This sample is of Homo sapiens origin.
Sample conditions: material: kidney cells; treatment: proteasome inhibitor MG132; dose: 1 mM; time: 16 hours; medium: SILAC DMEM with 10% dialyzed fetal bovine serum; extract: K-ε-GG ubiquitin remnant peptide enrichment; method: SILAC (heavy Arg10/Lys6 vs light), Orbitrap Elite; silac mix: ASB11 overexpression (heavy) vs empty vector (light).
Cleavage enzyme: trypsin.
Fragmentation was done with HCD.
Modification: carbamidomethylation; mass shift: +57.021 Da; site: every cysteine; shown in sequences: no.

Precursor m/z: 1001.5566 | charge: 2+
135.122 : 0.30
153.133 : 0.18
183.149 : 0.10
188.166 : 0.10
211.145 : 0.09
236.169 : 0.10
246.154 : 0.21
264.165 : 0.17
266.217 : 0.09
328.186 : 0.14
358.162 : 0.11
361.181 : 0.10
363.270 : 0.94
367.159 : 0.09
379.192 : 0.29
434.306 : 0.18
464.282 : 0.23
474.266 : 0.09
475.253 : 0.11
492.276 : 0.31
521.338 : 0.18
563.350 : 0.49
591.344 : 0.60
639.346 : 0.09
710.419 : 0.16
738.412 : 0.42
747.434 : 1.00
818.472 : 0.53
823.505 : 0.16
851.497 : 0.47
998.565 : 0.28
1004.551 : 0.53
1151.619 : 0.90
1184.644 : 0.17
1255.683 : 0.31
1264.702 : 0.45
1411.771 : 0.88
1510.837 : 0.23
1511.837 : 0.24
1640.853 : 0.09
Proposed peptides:
  K(+6.02)EDLVFIFWAPESAPLK(+6.02) [99%]
Modified residues: a heavy SILAC label on K1 and a heavy SILAC label on K17
Formula: C85[13C]12H144N20O25
Theoretical neutral mass: 2001.1014 Da
Precursor mass error: -1.4 ppm
Explained intensity: 97%
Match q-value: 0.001
Fragment annotation: 153.133 = y1, 266.217 = y2, 363.270 = y3, 434.306 = y4, 521.338 = y5, 747.434 = y7, 818.472 = y8, 1004.551 = y9, 1151.619 = y10, 1264.702 = y11, 1411.771 = y12, 1510.837 = y13, 264.165 = b2, 379.192 = b3, 492.276 = b4, 591.344 = b5, 738.412 = b6, 851.497 = b7, 998.565 = b8, 1184.644 = b9, 1255.683 = b10, 135.122 = y1-H2O, 246.154 = b2-H2O, 361.181 = b3-H2O, 474.266 = b4-H2O, 475.253 = b4-NH3, 236.169 = a2, 464.282 = a4, 563.350 = a5, 710.419 = a6, 823.505 = a7, 183.149 = internal-PL-CO, 211.145 = internal-PL, 328.186 = internal-DLV, 358.162 = internal-EDL, 1511.837 = y13 isotope